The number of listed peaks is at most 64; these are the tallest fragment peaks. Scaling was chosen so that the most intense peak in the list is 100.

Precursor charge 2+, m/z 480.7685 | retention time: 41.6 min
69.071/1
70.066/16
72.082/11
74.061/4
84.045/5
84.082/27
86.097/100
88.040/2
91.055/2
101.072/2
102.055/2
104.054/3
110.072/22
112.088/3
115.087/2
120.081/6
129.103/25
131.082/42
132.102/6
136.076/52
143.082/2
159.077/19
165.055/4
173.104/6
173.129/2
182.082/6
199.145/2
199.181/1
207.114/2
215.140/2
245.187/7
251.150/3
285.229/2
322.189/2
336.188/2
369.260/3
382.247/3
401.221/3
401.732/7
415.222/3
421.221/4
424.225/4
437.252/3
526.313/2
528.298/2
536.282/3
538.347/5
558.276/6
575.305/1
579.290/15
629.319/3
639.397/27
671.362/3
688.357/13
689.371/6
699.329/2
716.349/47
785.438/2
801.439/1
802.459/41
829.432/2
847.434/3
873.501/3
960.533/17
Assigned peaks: 132.102 [y1], 245.187 [y2], 382.247 [y3], 538.347 [y4], 639.397 [y5], 802.459 [y6], 401.732 [y6^2+], 873.501 [y7], 437.252 [y7^2+], 159.077 [b2], 579.290 [b5], 716.349 [b6], 829.432 [b7], 415.222 [b7^2+], 785.438 [y6-NH3], 699.329 [b6-NH3], 131.082 [a2], 688.357 [a6], 801.439 [a7], 960.533 [parent], 251.150 [internal-HL], 421.221 [internal-YTR], 558.276 [internal-YTRH], 74.061 [imm T], 86.097 [imm L/I], 110.072 [imm H], 112.088 [imm R-NH3], 136.076 [imm Y]
Suggested sequence: SAYTRHLI, 99%
Chemical formula: C43H69N13O12 | Calculated mass: 959.5189 Da | Share of listed intensity explained: 73% | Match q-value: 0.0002 | Source protein: Basement membrane-specific heparan sulfate proteoglycan core protein (HSPG2, P98160) | Organism: Homo sapiens | Observed mass: 959.522 Da

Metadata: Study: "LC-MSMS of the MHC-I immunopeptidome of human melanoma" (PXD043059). The biological source of the sample is Homo sapiens. Sample details: extract: MHC class I immunoprecipitated peptides. Data were acquired on peptides that had not been treated with a protease. The measurements were made on orbitrap.